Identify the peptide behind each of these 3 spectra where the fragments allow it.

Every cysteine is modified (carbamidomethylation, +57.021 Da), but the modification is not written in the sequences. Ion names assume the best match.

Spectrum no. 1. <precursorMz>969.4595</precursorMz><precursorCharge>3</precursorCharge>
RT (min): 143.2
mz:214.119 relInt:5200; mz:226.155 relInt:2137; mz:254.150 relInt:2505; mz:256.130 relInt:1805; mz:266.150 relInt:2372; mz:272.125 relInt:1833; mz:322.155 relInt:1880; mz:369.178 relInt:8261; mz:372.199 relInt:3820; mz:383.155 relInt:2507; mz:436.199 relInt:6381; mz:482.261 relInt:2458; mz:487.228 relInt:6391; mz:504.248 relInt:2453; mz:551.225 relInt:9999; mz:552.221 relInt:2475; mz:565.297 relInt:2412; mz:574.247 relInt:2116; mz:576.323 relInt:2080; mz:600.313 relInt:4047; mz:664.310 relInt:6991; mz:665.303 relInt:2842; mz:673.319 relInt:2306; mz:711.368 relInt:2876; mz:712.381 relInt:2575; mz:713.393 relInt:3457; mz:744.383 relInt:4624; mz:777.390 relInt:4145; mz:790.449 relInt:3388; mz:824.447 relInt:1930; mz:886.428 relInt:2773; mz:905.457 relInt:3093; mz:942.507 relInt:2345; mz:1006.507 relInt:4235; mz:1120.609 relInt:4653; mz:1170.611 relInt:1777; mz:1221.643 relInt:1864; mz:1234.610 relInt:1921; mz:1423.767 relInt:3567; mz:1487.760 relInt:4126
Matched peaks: -
Potential peptides: no confident match

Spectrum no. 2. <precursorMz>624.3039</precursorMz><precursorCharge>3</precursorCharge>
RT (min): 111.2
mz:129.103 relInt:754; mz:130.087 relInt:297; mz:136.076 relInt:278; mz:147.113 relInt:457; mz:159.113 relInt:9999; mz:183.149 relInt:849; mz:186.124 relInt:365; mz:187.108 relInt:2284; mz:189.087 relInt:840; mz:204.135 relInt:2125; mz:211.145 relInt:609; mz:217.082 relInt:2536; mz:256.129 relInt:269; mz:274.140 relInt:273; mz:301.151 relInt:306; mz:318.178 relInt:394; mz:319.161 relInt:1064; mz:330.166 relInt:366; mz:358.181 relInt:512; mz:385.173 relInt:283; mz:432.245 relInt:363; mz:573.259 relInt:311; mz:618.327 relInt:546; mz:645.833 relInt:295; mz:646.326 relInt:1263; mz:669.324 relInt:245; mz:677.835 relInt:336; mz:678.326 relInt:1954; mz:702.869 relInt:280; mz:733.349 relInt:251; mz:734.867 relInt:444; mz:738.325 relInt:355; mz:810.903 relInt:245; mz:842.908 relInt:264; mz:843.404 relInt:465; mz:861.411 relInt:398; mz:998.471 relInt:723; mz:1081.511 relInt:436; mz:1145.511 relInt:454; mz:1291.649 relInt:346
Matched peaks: -
Potential peptides: unidentified

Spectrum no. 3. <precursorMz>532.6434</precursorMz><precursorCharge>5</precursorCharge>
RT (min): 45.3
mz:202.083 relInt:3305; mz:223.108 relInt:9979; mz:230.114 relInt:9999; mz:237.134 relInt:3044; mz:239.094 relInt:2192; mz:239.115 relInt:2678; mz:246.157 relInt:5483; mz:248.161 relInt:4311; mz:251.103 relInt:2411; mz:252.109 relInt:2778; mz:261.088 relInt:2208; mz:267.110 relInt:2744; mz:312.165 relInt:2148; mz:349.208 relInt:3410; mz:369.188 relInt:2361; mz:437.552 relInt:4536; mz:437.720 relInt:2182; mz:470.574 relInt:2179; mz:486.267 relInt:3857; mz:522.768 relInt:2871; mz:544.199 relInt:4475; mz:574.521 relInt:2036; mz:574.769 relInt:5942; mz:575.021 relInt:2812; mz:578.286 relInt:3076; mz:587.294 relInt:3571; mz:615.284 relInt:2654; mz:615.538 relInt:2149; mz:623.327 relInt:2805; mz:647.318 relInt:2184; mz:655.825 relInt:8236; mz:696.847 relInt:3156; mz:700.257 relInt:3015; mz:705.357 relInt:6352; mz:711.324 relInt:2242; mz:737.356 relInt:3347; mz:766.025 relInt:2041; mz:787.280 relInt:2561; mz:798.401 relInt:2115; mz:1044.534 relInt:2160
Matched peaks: -
Potential peptides: not identified

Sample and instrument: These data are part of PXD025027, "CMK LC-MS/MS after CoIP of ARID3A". The origin of the sample is Homo sapiens. The sample: strain: CMK; health: myeloid leukemia of Down syndrome (cell line); extract: anti-ARID3A pull-down. Protease for the digest: trypsin. MS instrument: Q Exactive HF | fragmentation: HCD.